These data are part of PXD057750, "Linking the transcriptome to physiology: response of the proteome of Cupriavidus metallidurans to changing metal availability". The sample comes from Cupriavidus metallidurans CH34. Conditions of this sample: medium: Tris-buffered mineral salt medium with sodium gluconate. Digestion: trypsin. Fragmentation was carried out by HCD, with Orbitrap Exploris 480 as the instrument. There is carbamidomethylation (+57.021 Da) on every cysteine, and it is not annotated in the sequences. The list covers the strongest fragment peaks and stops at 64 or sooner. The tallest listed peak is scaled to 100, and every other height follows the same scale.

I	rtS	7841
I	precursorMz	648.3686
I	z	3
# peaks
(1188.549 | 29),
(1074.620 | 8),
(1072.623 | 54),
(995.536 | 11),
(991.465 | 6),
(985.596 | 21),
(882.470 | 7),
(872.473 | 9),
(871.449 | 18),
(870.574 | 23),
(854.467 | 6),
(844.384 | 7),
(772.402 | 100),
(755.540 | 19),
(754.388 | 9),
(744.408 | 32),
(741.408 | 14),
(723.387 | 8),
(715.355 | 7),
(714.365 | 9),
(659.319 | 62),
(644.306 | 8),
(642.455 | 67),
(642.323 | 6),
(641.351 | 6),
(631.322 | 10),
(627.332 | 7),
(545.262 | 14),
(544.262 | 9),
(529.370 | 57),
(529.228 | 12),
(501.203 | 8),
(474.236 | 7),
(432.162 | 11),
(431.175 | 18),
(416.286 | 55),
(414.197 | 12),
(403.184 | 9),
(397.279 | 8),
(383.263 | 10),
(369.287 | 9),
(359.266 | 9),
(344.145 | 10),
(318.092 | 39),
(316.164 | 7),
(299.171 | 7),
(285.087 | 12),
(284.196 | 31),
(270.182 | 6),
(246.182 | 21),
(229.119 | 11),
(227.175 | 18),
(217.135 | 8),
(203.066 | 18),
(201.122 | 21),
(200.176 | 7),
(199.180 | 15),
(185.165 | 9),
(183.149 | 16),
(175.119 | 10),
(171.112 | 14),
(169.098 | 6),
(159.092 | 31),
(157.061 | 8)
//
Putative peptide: KVMDAGGLVSDDIIIGLVK
Estimated probability: 99%
Molecular formula: C86H151N21O27S
Calculated mass: 1942.0809 Da
Error: +1.6 ppm
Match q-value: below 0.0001
Protein: Adenylate kinase (adk, Q1LR08)
Protein's organism: Cupriavidus metallidurans
Neutral mass: 1942.084 Da
Stretches of unproven order: K1-D4, A5-G7, V18-K19
Annotation: int GL (171.112), int II-CO (199.180), a2 (200.176), int DI-CO (201.122), int SD (203.066), int II (227.175), int DI (229.119), y2 (246.182), int GLV (270.182), int IIG (284.196), int AGGL (299.171), int SDD (318.092), int DDI (344.145), y3 (359.266), int IGLV (383.263), int IIIG (397.279), y4 (416.286), int SDDI (431.175), b4 (474.236), y5 (529.370), a7 (631.322), b13-H2O++ (642.323), y6 (642.455), b7 (659.319), a8 (744.408), b8-H2O (754.388), y7 (755.540), b8 (772.402), y8 (870.574), y9 (985.596), y10 (1072.623), b12 (1188.549)